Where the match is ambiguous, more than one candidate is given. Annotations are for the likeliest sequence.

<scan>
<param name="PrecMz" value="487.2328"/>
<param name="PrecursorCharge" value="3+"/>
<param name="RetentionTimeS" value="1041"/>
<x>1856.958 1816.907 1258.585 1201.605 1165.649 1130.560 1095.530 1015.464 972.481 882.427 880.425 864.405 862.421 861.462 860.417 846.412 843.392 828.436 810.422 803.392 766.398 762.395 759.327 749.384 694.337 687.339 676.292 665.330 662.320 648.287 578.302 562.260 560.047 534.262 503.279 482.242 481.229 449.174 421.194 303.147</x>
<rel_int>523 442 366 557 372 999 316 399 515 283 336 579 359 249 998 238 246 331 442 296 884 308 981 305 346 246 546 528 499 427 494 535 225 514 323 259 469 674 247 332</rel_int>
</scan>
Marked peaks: y2 +HF = 303.147, y4 +FK = 578.302, y5 +S = 665.330, y6 +T = 766.398, y7 +N = 880.425, y9 +HL = 1130.560, y10 +A = 1201.605, b6 = 694.337, b8 +TS = 882.427, y5-17 = 648.287, y6-17 = 749.384, y7-18 = 862.421, b4-18 = 449.174, b5-18 = 562.260, b6-18 = 676.292, b8-18 = 864.405, p-18^3+ = 481.229
Matches: {"EEAHLNTSFKHF": "high"}
Formula: C66H94N18O20; Mass error: -8.6 ppm; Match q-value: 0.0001; Order taken from the database: H4-L5, F9-K10, H11-F12

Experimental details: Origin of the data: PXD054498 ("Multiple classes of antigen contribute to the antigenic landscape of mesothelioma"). The sample under study is from Homo sapiens. The sample: material: pleural effusion cells; clinical group: epithelioid malignant pleural mesothelioma; extract: HLA class I peptides (W6/32 immunoprecipitation). Undigested sample; no protease applied. Acquisition instrument: Bruker Daltonics timsTOF series.